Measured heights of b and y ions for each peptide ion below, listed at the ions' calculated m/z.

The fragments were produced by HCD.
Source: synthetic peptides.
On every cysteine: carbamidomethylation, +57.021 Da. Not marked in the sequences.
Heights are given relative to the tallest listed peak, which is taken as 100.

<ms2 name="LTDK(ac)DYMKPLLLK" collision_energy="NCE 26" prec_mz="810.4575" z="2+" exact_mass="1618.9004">
<x>147.113 260.197 373.281 500.271 583.418 615.298 645.878 680.863 703.392 711.513 753.915 842.553 909.402 1005.617 1120.643 1247.634 1360.718 1405.776 1473.802</x>
<ab>50 52 15 11 75 41 61 10 100 30 99 18 15 40 67 10 49 14 42</ab>
<ann>"y(1)" "y(2)" "y(3)" "b(4)" "y(5)" "b(5)" "y(10)++" "b(11)++" "y(11)++" "y(6)" "y(12)++" "y(7)" "b(7)" "y(8)" "y(9)" "b(10)" "b(11)" "y(11)" "b(12)"</ann>
</ms2>

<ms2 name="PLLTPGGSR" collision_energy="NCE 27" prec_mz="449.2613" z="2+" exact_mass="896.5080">
<x>175.119 211.144 237.127 287.651 324.228 376.194 425.276 473.247 574.294 687.378 800.462</x>
<ab>1 66 3 2 21 3 13 80 51 100 26</ab>
<ann>"y(1)" "b(2)" "y(5)++" "y(6)++" "b(3)" "y(4)" "b(4)" "y(5)" "y(6)" "y(7)" "y(8)"</ann>
</ms2>

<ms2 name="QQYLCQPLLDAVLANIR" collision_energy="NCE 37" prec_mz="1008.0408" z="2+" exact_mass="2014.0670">
<x>175.119 257.124 402.246 420.188 473.283 586.367 756.473 871.500 984.584 1194.720 1322.779 1482.810 1595.894 1758.957</x>
<ab>33 21 10 16 17 11 62 24 12 100 13 27 10 9</ab>
<ann>"y(1)" "b(2)" "y(3)" "b(3)" "y(4)" "y(5)" "y(7)" "y(8)" "y(9)" "y(11)" "y(12)" "y(13)" "y(14)" "y(15)"</ann>
</ms2>

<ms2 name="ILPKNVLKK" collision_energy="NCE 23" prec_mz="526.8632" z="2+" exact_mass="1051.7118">
<x>147.113 227.175 275.208 413.779 470.321 601.403 778.519 826.551 906.614</x>
<ab>6 19 2 100 9 2 2 30 2</ab>
<ann>"y(1)" "b(2)" "y(2)" "y(7)++" "y(8)++" "y(5)" "b(7)" "y(7)" "b(8)"</ann>
</ms2>

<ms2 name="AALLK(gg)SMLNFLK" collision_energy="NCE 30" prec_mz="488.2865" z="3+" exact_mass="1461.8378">
<x>143.081 147.113 256.166 260.197 306.197 407.265 521.308 547.805 604.347 611.388 634.392 660.889 698.420 765.433 829.460 852.465 1094.603</x>
<ab>42 18 31 19 4 18 31 41 45 4 57 18 5 28 5 100 17</ab>
<ann>"b(2)" "y(1)" "b(3)" "y(2)" "b(5)++" "y(3)" "y(4)" "y(8)++" "y(9)++" "b(5)" "y(5)" "y(10)++" "b(6)" "y(6)" "b(7)" "y(7)" "y(8)"</ann>
</ms2>

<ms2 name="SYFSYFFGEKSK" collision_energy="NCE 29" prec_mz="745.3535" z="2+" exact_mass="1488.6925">
<x>147.113 234.145 251.103 362.240 398.171 485.203 491.282 503.256 546.772 548.304 620.306 648.266 695.372 701.838 842.441 1005.504 1092.536 1239.604</x>
<ab>6 10 73 16 29 8 5 7 15 32 73 2 45 9 67 53 100 75</ab>
<ann>"y(1)" "y(2)" "b(2)" "y(3)" "b(3)" "b(4)" "y(4)" "y(8)++" "y(9)++" "y(5)" "y(10)++" "b(5)" "y(6)" "y(11)++" "y(7)" "y(8)" "y(9)" "y(10)"</ann>
</ms2>

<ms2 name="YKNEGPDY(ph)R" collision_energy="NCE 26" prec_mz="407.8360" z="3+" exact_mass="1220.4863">
<x>136.074 175.119 268.129 292.166 296.640 315.618 344.129 345.166 402.680 406.208 418.149 465.671 529.719 533.176 592.273 630.228 687.250 816.292 930.335</x>
<ab>71 4 2 6 11 100 15 1 1 5 57 2 68 67 11 60 17 3 6</ab>
<ann>"imm(Y)" "y(1)" "b(4)++" "b(2)" "b(5)++" "y(4)++" "y(5)++" "b(6)++" "b(7)++" "b(3)" "y(2)" "y(7)++" "y(8)++" "y(3)" "b(5)" "y(4)" "y(5)" "y(6)" "y(7)"</ann>
</ms2>

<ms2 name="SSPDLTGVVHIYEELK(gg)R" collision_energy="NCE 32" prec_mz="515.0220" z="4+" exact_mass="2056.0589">
<x>175.071 175.119 265.674 417.257 467.261 530.341 601.320 628.339 650.854 659.383 700.388 728.899 779.423 788.426 835.965 893.478 951.489 1064.573 1201.632 1300.701</x>
<ab>79 33 8 62 27 30 55 46 26 30 24 73 94 39 33 50 100 49 19 9</ab>
<ann>"b(2)" "y(1)" "y(3)++" "y(2)" "y(10)+++" "y(3)" "y(8)++" "y(15)+++" "y(9)++" "y(4)" "y(10)++" "y(11)++" "y(12)++" "y(5)" "y(13)++" "y(14)++" "y(6)" "y(7)" "y(8)" "y(9)"</ann>
</ms2>

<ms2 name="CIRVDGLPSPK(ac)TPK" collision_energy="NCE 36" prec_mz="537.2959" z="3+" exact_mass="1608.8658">
<x>147.113 244.166 306.689 322.663 345.213 398.732 430.223 456.242 515.319 541.298 548.284 612.372 644.318 699.404 701.340 796.456 814.424</x>
<ab>9 12 15 1 11 21 6 6 4 1 1 62 29 28 100 33 54</ab>
<ann>"y(1)" "y(2)" "y(5)++" "b(5)++" "y(3)" "y(7)++" "b(3)" "b(8)++" "y(4)" "y(10)++" "b(10)++" "y(5)" "b(5)" "y(6)" "b(6)" "y(7)" "b(7)"</ann>
</ms2>

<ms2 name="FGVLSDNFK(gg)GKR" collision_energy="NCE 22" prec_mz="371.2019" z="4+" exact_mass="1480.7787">
<x>175.119 180.621 205.097 250.485 288.500 301.690 303.214 304.166 326.842 355.853 360.235 375.224 393.547 417.250 426.570 432.246 445.577 489.759 504.282 533.275 589.817 602.373 619.309 639.352 733.352 749.442</x>
<ab>14 5 39 2 5 35 2 78 7 10 23 93 16 28 2 100 2 71 5 95 72 10 9 9 3 5</ab>
<ann>"y(1)" "y(3)++" "b(2)" "y(5)+++" "y(6)+++" "y(4)++" "y(2)" "b(3)" "y(7)+++" "y(8)+++" "y(3)" "y(5)++" "y(9)+++" "b(4)" "y(10)+++" "y(6)++" "y(11)+++" "y(7)++" "b(5)" "y(8)++" "y(9)++" "y(4)" "b(6)" "y(10)++" "b(7)" "y(5)"</ann>
</ms2>

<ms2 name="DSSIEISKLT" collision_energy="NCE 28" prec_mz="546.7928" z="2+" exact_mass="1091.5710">
<x>120.066 203.066 233.150 290.098 345.705 361.245 402.247 403.182 430.722 445.763 448.277 532.225 561.361 645.309 690.403 732.341 803.487 860.436 890.519 973.520</x>
<ab>33 19 17 22 2 17 9 13 5 3 42 24 45 14 100 10 22 10 17 19</ab>
<ann>"y(1)" "b(2)" "y(2)" "b(3)" "y(6)++" "y(3)" "y(7)++" "b(4)" "b(8)++" "y(8)++" "y(4)" "b(5)" "y(5)" "b(6)" "y(6)" "b(7)" "y(7)" "b(8)" "y(8)" "b(9)"</ann>
</ms2>

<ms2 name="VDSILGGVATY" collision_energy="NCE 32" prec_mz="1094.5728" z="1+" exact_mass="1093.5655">
<x>182.081 215.103 283.129 302.135 354.166 415.219 528.303 585.324 642.346 680.361 741.414 812.451 913.499</x>
<ab>12 32 35 100 14 52 16 7 50 8 15 5 2</ab>
<ann>"y(1)" "b(2)" "y(2)" "b(3)" "y(3)" "b(4)" "b(5)" "b(6)" "b(7)" "y(7)" "b(8)" "b(9)" "b(10)"</ann>
</ms2>

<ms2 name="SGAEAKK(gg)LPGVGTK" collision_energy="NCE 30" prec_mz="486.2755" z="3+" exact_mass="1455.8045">
<x>145.061 147.113 216.098 248.160 279.666 305.182 336.208 345.140 393.709 404.250 416.178 450.251 461.272 521.324 527.288 556.843 558.325 621.364 656.883 671.409 685.394 786.410 899.495 913.547</x>
<ab>27 9 14 2 22 12 1 4 3 5 3 3 14 5 2 23 100 21 33 10 28 4 4 6</ab>
<ann>"b(2)" "y(1)" "b(3)" "y(2)" "y(6)++" "y(3)" "y(7)++" "b(4)" "b(7)++" "y(4)" "b(5)" "b(8)++" "y(5)" "y(9)++" "b(10)++" "y(10)++" "y(6)" "y(11)++" "y(12)++" "y(7)" "y(13)++" "b(7)" "b(8)" "y(8)"</ann>
</ms2>

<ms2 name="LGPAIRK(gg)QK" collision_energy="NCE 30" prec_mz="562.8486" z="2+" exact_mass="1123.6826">
<x>147.113 171.113 268.166 275.171 339.203 477.796 489.796 506.307 517.309 608.388 673.410 786.494 850.526 857.532 954.584 978.584 1011.606</x>
<ab>6 5 3 1 5 100 7 71 3 3 10 8 5 6 7 10 5</ab>
<ann>"y(1)" "b(2)" "b(3)" "y(2)" "b(4)" "y(7)++" "b(8)++" "y(8)++" "y(3)" "b(6)" "y(4)" "y(5)" "b(7)" "y(6)" "y(7)" "b(8)" "y(8)"</ann>
</ms2>